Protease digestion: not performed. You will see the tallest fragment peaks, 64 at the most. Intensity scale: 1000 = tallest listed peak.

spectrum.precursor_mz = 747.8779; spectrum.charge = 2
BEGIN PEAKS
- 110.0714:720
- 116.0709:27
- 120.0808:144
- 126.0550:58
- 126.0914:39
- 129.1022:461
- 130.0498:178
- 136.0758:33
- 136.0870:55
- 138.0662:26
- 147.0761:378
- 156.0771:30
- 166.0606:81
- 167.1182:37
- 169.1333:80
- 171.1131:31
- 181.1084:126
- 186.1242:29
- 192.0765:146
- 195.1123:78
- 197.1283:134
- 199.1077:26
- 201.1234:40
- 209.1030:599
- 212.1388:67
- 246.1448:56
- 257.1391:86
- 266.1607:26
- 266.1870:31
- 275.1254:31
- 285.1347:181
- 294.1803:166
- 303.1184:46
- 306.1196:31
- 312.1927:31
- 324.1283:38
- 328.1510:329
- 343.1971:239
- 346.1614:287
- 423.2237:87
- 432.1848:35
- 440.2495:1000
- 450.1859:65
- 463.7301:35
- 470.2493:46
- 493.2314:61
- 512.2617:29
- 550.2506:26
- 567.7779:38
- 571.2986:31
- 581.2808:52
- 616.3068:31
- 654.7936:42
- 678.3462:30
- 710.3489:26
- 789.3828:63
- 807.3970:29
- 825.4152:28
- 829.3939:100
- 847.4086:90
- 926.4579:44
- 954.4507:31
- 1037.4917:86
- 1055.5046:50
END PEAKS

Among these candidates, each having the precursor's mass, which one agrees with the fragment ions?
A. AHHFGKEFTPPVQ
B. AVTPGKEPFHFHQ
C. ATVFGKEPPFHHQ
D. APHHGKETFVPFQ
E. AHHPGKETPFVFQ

The answer is A, AHHFGKEFTPPVQ. Tally of matched b and y ions: 11 for A, 2 for B, 1 for C, 1 for D and 3 for E.

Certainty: secure
Peak assignments: 440.2495 [y4] | 110.0714 [immonium H] | 209.1030 [b2] | 147.0761 [y1] | 328.1510 [b3-H2O] | 346.1614 [b3] | 343.1971 [y3] | 285.1347 [int(HF)] | 130.0498 [y1-NH3] | 294.1803 [int(PPV)] | 120.0808 [immonium F] | 197.1283 [int(PV)] | 181.1084 [a2] | 423.2237 [y4-NH3] | 257.1391 [int(HF-CO)] | 1037.4917 [b9-H2O] | 169.1333 [int(PV-CO)] | 195.1123 [int(PP)] | 789.3828 [b7-H2O] | 493.2314 [b4] | 246.1448 [y2] | 1055.5046 [b9] | 470.2493 [int(HFGK)] | 926.4579 [a8] | 567.7779 [b10-H2O++] | 167.1182 [int(PP-CO)] | 954.4507 [b8] | 275.1254 [int(HH)] | 616.3068 [b11-H2O++] | 171.1131 [int(TP-CO)] | 678.3462 [b6] | 186.1242 [int(GK)] | 199.1077 [int(TP)] | 550.2506 [b5]